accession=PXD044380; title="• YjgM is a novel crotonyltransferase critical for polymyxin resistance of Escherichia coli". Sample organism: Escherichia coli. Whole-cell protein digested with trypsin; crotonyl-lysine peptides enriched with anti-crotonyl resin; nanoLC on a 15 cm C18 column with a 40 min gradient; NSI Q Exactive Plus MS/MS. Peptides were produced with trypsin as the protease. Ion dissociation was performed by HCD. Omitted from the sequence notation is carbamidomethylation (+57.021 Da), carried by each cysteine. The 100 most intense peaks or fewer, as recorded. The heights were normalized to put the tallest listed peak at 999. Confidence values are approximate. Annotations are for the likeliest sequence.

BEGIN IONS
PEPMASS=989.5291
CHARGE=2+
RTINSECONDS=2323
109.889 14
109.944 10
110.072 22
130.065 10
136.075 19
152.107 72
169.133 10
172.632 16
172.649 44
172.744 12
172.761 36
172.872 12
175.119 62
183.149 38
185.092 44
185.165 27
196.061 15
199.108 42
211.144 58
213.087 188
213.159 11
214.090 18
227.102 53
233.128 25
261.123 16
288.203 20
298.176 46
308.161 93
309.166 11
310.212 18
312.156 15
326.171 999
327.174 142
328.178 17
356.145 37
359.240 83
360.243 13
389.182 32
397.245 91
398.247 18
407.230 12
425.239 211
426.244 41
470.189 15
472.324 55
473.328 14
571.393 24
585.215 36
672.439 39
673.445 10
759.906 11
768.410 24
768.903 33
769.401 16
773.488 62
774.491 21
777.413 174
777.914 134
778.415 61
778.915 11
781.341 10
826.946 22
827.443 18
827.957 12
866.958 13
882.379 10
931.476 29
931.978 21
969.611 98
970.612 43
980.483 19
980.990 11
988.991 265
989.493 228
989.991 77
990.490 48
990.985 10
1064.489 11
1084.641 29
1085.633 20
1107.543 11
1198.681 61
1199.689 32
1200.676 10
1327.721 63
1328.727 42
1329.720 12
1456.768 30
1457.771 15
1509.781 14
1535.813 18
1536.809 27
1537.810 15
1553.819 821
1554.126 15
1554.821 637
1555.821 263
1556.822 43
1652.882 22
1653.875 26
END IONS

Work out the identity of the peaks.
y1 175.12, int PL-CO 183.15, a2 185.09, int LV-CO 185.17, int PE-CO 199.11, int PL 211.14, b2 213.09, int LV 213.16, b2 isotope 214.09, int PE 227.10, y2 288.20, a3 298.18, b3-H2O 308.16, b3-H2O isotope 309.17, int PLV 310.21, int DK[+68.0262] 312.16, b3 326.17, b3 isotope 327.17, b3 2nd isotope 328.18, int PEE 356.15, y3 359.24, y3 isotope 360.24, a4 397.25, a4 isotope 398.25, b4-H2O 407.23, b4 425.24, b4 isotope 426.24, int PEEN 470.19, y4 472.32, y4 isotope 473.33, y5 571.39, int PEEND 585.22, y6 672.44, y6 isotope 673.45, y13-H2O++ 768.41, y13-NH3++ 768.90, y13-NH3++ isotope 769.40, y7 773.49, y7 isotope 774.49, y13++ 777.41, y13++ isotope 777.91, y13++ 2nd isotope 778.42, y13++ 3rd isotope 778.92, int PEENDK[+68.0262] 781.34, y14++ 826.95, y14++ isotope 827.44, y8 969.61, y8 isotope 970.61, y9 1084.64, y10 1198.68, y10 isotope 1199.69, y11 1327.72, y11 isotope 1328.73, y11 2nd isotope 1329.72, y12 1456.77, y12 isotope 1457.77, y13-H2O 1535.81, y13-H2O isotope 1536.81, y13-H2O 2nd isotope 1537.81, y13 1553.82, y13 isotope 1554.82, y13 2nd isotope 1555.82, y13 3rd isotope 1556.82, y14 1652.88, y14 isotope 1653.88

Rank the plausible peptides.
DPLVPEENDK[+68.0262]TTVIALR (very strong)